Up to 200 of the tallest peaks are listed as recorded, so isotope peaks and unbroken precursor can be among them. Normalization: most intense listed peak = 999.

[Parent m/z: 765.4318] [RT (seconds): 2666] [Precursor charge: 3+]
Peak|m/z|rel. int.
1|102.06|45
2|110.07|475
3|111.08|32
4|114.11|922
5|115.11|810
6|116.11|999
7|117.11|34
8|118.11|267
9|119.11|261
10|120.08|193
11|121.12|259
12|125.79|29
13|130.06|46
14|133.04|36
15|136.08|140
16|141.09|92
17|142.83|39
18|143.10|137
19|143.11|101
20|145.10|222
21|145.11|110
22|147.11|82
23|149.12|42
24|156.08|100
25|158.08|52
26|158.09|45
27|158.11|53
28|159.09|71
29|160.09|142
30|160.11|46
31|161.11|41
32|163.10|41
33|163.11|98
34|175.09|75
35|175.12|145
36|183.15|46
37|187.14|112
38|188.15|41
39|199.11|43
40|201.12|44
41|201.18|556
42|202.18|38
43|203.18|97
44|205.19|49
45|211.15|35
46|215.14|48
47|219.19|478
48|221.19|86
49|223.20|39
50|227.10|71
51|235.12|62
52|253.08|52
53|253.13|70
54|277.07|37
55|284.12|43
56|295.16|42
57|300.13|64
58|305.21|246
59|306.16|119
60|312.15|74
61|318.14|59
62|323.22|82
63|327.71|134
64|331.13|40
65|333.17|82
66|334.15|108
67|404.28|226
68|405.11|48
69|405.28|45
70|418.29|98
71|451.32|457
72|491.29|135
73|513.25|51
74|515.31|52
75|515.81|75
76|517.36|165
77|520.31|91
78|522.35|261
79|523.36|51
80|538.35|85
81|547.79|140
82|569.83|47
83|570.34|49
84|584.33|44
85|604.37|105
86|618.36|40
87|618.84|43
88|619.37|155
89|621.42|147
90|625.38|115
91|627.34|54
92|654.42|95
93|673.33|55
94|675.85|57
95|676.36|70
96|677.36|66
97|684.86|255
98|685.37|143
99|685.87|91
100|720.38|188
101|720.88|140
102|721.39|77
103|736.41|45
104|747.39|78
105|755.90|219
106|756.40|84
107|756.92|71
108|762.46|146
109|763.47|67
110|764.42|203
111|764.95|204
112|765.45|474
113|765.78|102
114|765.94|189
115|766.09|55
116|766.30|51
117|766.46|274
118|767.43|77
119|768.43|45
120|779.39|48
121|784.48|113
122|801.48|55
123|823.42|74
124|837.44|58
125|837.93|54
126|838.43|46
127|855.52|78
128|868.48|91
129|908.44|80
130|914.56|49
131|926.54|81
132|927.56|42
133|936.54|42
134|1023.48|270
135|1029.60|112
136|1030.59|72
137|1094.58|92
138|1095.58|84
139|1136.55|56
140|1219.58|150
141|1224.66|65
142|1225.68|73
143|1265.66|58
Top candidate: [iTRAQ8plex]-VLHFLDHSN[Deamidated]AAYVAK[iTRAQ8plex] [0.99]
Formula: C92[13C]14H164N26[15N]2O28; Precursor error: +2.4 ppm; Matched intensity: 47%; Backbone bonds with an ion: 13 of 14; Species: Penaeus vannamei; Measured neutral mass: 2293.274 Da
Peak identities: 116.11 tag reporter, 114.11 tag reporter, 115.11 tag reporter, 110.07 imm(H), 451.32 y1+, 118.11 tag reporter, 522.35 y2+, 119.11 tag reporter, 121.12 tag reporter, 684.86 b9++, 305.21 intact tag, 404.28 b1+, 755.90 b11++, 720.38 b10++, 517.36 b2+, 621.42 y3+, 685.37 b9++ 13C, 136.08 imm(Y), 720.88 b10++ 13C, 327.71 b3++, 784.48 y4+, 1029.60 b6+, 654.42 b3+, 685.87 b9++ 13C2, 756.40 b11++ 13C, 926.54 y6+, 747.39 y11++, 855.52 y5+, 721.39 b10++ 13C2, 1030.59 b6+ 13C, 676.36 b9-NH3++, 1265.66 y9+, 837.44 b12++, 675.85 b9-H2O++, 801.48 b4+, 627.34 b8++, 515.31 b6++, 513.25 int(HFLD), 523.36 y2+ 13C, 914.56 b5+, 405.28 b1+ 13C, 117.11 tag reporter, 111.08 imm(H) 13C

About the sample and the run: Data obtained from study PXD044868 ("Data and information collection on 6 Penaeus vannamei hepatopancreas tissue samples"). This one is from Penaeus vannamei. enzyme=trypsin. Analysis was carried out on Q Exactive HF.